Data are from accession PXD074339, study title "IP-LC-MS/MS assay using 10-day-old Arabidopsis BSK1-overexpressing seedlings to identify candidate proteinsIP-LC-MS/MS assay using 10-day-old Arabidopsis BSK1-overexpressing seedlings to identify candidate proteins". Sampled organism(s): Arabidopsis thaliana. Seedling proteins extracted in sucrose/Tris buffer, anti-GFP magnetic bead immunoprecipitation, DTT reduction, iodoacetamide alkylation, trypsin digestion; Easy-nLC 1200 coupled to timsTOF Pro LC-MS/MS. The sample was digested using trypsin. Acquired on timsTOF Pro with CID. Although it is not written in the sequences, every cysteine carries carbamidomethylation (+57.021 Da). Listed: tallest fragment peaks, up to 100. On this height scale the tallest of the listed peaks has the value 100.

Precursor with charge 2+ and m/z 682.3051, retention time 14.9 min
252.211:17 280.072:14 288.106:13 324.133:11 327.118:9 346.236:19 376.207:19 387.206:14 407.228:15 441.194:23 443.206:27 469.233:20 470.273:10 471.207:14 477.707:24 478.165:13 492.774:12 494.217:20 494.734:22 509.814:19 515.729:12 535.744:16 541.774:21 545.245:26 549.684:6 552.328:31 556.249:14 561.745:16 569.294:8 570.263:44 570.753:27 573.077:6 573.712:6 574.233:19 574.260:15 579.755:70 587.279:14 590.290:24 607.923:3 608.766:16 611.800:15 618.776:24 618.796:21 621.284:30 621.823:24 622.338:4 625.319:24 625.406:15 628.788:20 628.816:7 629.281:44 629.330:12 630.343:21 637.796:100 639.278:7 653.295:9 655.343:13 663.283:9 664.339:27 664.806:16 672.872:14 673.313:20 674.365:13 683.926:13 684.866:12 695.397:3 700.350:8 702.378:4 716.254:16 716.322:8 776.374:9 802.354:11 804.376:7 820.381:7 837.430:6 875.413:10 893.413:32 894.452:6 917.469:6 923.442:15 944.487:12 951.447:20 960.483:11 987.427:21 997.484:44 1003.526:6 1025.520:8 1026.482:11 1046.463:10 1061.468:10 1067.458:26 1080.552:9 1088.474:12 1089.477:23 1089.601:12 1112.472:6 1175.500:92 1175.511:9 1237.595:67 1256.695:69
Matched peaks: 893.41 is y8+; 324.13 is b3+; 471.21 is b4+; 987.43 is b8+; 494.22 is b8++; 1088.47 is b9+; 1175.50 is b10+; 637.80 is b11++; 804.38 is y7-H2O+; 875.41 is y8-H2O+; 535.74 is b9-H2O++; 579.76 is b10-NH3++; 628.79 is b11-H2O++; 629.28 is b11-NH3++; 673.31 is precursor-H2O++
Top candidate: EGHFARECTSVA
Probability: 90%
Mods: only the fixed ones; Calculated mass: 1362.5986 Da; Matched intensity: 26%; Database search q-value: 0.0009; Order not shown by the fragments: E1-H3, A5-C8